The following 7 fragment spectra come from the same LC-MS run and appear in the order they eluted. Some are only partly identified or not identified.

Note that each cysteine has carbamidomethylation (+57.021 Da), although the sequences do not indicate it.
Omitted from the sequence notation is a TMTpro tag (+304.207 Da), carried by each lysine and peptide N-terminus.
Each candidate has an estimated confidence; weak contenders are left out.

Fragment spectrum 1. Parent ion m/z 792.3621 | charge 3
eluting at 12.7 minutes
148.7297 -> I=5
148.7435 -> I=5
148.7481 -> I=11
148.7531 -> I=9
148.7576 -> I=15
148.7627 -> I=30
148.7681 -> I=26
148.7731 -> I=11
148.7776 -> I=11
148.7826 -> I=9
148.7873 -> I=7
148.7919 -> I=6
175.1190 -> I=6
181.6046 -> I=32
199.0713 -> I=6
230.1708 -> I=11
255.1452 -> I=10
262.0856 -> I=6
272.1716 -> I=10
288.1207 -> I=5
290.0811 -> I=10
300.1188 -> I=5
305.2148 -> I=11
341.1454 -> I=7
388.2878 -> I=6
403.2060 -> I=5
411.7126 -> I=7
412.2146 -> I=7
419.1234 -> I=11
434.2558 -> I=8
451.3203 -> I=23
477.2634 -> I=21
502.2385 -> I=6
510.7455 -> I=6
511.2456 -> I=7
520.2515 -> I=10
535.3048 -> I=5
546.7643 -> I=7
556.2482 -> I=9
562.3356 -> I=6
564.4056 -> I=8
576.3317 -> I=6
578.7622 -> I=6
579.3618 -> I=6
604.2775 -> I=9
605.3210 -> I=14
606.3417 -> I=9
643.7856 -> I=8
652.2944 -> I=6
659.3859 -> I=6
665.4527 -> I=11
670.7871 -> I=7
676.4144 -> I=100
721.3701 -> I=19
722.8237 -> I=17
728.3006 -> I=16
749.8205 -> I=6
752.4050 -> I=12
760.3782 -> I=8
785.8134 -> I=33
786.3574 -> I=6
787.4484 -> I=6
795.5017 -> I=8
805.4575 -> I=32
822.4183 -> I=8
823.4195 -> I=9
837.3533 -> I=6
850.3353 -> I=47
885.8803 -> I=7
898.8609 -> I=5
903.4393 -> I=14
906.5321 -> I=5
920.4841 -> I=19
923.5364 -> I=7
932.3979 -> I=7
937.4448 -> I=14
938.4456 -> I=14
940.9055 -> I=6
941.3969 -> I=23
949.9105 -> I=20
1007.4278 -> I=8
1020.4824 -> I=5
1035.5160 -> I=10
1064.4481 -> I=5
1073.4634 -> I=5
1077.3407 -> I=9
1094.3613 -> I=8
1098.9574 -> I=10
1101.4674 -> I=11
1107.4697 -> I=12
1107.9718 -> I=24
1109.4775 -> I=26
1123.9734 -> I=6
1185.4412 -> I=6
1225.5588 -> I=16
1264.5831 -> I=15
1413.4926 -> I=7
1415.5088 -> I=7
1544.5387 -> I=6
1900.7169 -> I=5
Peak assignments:
y1	175.1190
y2	272.1716
y5	579.3618
y6	676.4144
y7	805.4575
y8	920.4841
y9	1035.5160
y11	1264.5831
y16 2+	837.3533
y17 2+	885.8803
y18 2+	949.9105
y19 2+	1007.4278
b2	477.2634
b3	605.3210
y2-NH3	255.1452
y5-NH3	562.3356
y6-NH3	659.3859
y7-H2O	787.4484
y18-H2O 2+	940.9055
y18-NH3 2+	941.3969
prec-H2O 3+	786.3574
internal-DQP	341.1454
intact tag	305.2148
Ranked matches:
1. GDQPGASGDNDDDEPPPLPR with a sodium ion in place of a proton (+21.982 Da); the site is not settled, 90%
Taxon: Mus musculus

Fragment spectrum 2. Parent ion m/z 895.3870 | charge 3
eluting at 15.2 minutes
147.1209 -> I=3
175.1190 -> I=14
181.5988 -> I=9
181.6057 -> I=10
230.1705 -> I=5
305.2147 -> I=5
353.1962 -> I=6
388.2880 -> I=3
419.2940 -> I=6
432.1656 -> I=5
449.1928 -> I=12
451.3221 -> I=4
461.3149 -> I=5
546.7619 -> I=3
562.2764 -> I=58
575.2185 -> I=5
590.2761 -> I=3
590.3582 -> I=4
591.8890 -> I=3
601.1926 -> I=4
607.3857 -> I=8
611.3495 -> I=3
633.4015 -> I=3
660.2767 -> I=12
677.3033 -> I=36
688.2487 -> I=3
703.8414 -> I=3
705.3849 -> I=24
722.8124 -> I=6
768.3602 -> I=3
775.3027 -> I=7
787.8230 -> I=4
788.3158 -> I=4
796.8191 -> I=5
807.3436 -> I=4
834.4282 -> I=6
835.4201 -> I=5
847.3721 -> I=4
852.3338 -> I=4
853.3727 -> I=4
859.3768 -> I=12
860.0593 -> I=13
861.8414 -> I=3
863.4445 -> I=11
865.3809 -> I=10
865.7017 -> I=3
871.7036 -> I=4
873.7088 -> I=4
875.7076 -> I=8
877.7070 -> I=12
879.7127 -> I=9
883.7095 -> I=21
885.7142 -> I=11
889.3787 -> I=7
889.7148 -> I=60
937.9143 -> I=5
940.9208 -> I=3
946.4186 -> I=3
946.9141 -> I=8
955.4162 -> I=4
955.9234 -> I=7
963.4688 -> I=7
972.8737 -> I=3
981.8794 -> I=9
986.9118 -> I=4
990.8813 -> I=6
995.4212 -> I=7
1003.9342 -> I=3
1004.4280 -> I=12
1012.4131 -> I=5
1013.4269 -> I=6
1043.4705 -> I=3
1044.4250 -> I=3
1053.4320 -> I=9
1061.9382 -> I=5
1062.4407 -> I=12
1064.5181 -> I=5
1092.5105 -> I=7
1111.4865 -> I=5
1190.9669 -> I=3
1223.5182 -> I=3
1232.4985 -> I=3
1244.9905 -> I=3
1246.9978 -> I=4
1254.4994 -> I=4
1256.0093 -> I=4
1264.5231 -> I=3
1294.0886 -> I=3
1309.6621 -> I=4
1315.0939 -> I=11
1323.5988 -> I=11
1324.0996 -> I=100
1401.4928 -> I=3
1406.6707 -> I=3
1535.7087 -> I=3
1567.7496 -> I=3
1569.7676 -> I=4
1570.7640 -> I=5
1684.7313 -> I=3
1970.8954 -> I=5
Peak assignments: none made
Ranked matches: not identified

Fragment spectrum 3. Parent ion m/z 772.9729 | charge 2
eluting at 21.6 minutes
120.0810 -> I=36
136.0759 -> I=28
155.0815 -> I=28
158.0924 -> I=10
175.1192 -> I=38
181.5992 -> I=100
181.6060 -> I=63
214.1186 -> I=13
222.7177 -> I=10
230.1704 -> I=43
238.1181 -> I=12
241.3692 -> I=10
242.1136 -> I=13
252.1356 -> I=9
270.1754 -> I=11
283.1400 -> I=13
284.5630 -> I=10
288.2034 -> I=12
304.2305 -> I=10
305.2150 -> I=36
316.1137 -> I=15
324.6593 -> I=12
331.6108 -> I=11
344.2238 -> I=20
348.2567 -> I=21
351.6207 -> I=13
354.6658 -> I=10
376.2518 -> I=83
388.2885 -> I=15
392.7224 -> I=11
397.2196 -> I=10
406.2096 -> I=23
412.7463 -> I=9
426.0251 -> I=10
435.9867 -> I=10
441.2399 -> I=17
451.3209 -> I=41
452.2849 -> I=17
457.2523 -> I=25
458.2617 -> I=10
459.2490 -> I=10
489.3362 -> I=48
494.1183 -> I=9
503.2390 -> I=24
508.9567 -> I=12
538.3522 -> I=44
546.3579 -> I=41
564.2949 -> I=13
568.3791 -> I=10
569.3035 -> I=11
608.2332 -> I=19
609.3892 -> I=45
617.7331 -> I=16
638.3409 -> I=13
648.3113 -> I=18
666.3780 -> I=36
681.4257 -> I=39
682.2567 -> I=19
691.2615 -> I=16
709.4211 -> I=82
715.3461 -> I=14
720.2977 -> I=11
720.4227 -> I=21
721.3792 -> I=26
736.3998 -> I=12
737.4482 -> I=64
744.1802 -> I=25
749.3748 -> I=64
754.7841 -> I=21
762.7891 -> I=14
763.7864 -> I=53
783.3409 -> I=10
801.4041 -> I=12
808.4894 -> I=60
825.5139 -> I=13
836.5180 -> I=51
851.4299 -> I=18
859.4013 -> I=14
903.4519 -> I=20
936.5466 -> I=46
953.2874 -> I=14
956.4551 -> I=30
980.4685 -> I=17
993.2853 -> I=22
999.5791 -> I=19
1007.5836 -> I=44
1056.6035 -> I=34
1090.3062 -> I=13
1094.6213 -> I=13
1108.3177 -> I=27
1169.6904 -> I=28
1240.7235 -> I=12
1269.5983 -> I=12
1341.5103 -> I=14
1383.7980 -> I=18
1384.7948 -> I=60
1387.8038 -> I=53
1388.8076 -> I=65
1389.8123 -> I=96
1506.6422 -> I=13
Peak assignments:
y1	451.3209
y2	538.3522
y3	609.3892
y4	737.4482
y5	836.5180
y6	999.5791
y7	1056.6035
y8	1169.6904
b1	376.2518
b2	489.3362
b3	546.3579
b4	709.4211
b5	808.4894
b6	936.5466
b7	1007.5836
b8	1094.6213
y4-NH3	720.4227
a1	348.2567
a4	681.4257
immonium Y	136.0759
intact tag	305.2150
Ranked matches:
1. ALGYVQASK, 99%
Chemical formula: C58[13C]14H119N13[15N]4O19
Error: +6.0 ppm
Taxon: Mus musculus
Specificity: one end was not made by the enzyme
Order not shown by the fragments: none

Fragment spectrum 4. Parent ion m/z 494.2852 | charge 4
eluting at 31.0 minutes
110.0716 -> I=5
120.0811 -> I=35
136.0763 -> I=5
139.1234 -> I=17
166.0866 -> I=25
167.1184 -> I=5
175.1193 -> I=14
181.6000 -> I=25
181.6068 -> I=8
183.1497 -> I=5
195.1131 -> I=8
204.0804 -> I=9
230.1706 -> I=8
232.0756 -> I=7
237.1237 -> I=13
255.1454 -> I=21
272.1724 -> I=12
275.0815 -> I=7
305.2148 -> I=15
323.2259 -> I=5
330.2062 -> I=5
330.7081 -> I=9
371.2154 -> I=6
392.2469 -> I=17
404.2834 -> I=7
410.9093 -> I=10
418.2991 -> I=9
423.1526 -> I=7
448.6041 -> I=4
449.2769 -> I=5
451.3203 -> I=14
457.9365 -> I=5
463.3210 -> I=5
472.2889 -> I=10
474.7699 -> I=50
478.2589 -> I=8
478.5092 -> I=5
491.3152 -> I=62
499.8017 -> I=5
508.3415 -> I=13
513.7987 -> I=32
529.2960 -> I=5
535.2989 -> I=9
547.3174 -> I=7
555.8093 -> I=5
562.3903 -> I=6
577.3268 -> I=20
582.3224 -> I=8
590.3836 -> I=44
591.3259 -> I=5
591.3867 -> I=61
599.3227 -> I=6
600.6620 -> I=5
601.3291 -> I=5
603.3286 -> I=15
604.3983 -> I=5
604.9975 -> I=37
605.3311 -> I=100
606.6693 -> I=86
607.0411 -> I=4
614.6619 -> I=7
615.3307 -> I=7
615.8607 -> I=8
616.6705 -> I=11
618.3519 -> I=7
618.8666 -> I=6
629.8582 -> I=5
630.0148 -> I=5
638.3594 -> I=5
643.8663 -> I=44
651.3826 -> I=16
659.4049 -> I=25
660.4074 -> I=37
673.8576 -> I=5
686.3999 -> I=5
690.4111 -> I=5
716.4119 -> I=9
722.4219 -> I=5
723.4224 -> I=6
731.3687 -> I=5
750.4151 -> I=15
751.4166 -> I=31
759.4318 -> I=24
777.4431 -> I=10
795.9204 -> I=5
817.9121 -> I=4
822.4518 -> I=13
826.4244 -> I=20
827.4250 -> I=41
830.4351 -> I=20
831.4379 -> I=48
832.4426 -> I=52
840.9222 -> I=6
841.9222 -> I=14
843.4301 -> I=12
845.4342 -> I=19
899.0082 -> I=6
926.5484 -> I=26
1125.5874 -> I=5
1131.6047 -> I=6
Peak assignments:
y1	175.1193
y2	272.1724
y4	472.2889
y5	603.3286
y6	716.4119
y8	926.5484
b2 2+	449.2769
b5 2+	629.8582
b6 2+	686.3999
y2-NH3	255.1454
intact tag	305.2148
Ranked matches:
1. KCEPIIMTVPR and a sodium ion in place of a proton (+21.982 Da), position not fixed by the fragments, 40%

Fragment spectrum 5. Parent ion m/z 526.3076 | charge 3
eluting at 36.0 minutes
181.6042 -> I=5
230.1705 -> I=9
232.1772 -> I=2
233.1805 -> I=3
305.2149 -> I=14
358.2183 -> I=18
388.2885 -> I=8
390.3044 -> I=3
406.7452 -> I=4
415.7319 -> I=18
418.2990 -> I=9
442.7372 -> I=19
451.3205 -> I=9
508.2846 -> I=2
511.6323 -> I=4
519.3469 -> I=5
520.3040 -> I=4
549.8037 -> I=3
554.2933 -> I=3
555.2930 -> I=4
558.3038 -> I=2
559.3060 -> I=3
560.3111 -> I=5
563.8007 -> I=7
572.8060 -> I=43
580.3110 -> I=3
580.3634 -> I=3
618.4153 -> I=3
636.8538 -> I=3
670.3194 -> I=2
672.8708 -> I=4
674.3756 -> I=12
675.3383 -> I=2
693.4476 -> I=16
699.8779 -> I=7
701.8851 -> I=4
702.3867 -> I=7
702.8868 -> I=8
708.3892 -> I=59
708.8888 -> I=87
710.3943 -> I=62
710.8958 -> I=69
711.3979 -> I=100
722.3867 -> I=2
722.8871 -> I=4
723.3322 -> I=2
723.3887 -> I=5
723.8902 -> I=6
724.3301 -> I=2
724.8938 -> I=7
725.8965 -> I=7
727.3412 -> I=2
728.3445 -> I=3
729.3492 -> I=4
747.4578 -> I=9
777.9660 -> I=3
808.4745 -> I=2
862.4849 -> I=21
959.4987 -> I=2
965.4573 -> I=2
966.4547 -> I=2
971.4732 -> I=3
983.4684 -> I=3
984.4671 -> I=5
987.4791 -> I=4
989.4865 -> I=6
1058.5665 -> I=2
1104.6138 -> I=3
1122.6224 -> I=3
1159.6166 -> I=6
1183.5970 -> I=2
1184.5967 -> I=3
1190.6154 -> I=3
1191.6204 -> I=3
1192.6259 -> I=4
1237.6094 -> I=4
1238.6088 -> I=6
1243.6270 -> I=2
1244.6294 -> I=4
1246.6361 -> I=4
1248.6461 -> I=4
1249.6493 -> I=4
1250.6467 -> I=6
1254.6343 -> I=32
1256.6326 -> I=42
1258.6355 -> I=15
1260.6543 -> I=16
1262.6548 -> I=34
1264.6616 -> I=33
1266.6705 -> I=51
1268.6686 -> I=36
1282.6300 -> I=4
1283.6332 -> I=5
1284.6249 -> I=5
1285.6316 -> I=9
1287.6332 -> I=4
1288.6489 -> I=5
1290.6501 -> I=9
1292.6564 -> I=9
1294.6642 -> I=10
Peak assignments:
y1	451.3205
y2	580.3634
y3	693.4476
y4 2+	415.7319
y5	959.4987
y6	1058.5665
y7	1159.6166
y7 2+	580.3110
b1	418.2990
b2	519.3469
b3	618.4153
b4	747.4578
a1	390.3044
prec-H2O 3+	520.3040
intact tag	305.2149
Ranked matches:
1. LTVEDLEK with a sodium ion in place of a proton (+21.982 Da) (unlocalised), 40%

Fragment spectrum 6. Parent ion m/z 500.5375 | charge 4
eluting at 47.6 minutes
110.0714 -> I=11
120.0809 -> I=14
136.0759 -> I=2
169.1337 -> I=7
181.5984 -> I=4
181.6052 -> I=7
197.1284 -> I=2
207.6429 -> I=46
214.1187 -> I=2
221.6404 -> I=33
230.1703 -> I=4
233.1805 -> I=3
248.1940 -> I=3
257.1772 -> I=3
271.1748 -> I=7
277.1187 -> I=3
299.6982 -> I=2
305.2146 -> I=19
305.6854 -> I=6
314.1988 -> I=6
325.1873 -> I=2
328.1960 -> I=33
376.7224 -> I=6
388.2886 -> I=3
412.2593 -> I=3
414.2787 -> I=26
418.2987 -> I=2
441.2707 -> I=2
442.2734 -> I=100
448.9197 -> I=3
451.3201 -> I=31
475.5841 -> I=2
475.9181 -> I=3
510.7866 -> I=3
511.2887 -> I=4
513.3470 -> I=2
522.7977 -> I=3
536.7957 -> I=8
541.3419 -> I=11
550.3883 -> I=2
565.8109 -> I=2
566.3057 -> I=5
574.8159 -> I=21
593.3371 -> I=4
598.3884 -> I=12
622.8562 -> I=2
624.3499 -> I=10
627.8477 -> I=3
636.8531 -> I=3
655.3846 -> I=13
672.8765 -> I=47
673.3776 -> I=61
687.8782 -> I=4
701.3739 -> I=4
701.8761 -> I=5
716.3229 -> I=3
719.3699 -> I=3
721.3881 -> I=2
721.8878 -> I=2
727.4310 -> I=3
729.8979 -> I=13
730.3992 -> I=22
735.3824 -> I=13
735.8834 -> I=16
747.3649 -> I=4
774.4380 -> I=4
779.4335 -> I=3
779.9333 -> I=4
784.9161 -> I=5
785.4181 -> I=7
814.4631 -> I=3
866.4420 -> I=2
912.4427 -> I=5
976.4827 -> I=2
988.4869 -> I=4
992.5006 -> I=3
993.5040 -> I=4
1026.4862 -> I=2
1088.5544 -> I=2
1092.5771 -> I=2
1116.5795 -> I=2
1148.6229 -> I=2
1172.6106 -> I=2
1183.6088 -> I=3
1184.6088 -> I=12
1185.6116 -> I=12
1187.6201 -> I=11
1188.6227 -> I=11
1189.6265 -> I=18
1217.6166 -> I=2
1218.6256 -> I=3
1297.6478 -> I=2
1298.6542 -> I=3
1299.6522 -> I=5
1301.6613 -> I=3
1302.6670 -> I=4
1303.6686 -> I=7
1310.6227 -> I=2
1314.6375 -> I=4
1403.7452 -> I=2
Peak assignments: none made
Ranked matches: unidentified

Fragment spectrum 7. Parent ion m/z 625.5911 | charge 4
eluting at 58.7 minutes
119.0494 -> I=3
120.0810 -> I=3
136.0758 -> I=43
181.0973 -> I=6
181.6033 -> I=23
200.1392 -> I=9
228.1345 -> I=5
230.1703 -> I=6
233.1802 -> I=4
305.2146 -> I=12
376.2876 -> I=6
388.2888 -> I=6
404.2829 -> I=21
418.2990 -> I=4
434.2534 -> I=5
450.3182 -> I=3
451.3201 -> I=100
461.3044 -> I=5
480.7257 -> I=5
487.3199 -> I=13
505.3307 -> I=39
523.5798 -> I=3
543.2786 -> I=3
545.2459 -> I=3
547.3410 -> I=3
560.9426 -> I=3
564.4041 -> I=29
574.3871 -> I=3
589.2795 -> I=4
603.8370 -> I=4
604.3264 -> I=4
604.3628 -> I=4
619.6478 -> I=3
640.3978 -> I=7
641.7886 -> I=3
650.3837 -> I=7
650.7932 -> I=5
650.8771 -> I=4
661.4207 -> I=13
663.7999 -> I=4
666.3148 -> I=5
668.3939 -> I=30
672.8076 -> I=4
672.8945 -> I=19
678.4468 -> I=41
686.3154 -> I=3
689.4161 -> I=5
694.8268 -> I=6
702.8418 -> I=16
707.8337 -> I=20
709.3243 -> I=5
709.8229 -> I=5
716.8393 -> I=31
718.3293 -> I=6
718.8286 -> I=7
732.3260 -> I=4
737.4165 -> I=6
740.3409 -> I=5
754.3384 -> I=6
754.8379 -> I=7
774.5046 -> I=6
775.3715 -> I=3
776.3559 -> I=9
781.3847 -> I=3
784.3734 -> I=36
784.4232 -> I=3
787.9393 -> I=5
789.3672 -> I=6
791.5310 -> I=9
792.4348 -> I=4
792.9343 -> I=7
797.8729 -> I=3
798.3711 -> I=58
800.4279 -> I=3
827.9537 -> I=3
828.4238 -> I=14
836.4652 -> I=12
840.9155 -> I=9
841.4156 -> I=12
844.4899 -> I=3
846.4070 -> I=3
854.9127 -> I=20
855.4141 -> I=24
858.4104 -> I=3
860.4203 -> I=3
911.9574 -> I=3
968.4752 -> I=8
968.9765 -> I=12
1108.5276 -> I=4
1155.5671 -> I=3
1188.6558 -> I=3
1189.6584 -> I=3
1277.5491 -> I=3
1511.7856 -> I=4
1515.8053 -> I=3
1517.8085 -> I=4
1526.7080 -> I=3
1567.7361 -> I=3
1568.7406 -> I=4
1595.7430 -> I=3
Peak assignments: none made
Ranked matches: none found

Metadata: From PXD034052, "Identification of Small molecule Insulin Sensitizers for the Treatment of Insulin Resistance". The sample comes from Mus musculus. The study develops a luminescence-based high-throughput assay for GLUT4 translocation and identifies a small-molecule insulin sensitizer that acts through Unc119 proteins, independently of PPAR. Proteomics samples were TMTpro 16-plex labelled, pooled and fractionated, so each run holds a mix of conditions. Recorded for this sample: multiplex: pooled TMTpro-16plex channels of mixed experimental conditions. Peptides were produced with trypsin as the protease. Instrument and fragmentation method: Orbitrap Eclipse, HCD.